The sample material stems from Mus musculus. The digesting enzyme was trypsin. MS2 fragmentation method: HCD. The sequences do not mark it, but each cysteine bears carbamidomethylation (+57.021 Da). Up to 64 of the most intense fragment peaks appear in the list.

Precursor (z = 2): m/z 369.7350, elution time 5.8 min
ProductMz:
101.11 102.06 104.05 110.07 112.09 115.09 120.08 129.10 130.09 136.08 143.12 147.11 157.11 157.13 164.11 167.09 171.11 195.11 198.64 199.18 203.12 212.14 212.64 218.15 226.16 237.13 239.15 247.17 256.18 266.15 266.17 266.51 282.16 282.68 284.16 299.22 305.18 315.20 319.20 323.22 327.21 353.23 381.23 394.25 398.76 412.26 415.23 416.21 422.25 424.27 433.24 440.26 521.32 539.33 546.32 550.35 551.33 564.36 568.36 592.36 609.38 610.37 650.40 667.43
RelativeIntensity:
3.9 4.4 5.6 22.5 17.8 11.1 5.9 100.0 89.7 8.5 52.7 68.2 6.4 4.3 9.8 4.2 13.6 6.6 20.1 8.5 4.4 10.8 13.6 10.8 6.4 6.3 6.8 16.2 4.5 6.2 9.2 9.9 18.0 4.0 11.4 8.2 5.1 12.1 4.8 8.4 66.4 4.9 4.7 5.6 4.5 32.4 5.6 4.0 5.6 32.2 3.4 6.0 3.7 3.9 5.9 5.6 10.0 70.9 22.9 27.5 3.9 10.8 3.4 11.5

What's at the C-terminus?
Lysine (K)

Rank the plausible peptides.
{"AVRPPAK": "99%"}

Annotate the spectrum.
101.11 [imm. K], 112.09 [imm. R-NH3], 129.10 [y1-H2O], 130.09 [y1-NH3], 143.12 [a2], 147.11 [y1], 171.11 [b2], 195.11 [int PP], 212.64 [b4(2+)], 218.15 [y2], 256.18 [int VR], 266.15 [int PPA], 299.22 [a3], 315.20 [y3], 327.21 [b3], 353.23 [int VRP], 394.25 [y4-H2O], 412.26 [y4], 422.25 [int RPPA], 424.27 [b4], 521.32 [b5], 551.33 [y5-NH3], 564.36 [a6], 568.36 [y5], 592.36 [b6], 650.40 [y6-NH3], 667.43 [y6]

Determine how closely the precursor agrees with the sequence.
Calculated m/z: 369.7347; error: +0.9 ppm.

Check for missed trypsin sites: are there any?
There are none.

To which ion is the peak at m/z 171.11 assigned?
Assignment for m/z 171.11: b2, i.e. the first 2 residues (AV), charge 1+.

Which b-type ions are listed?
b2, b3, b4, b5 and b6.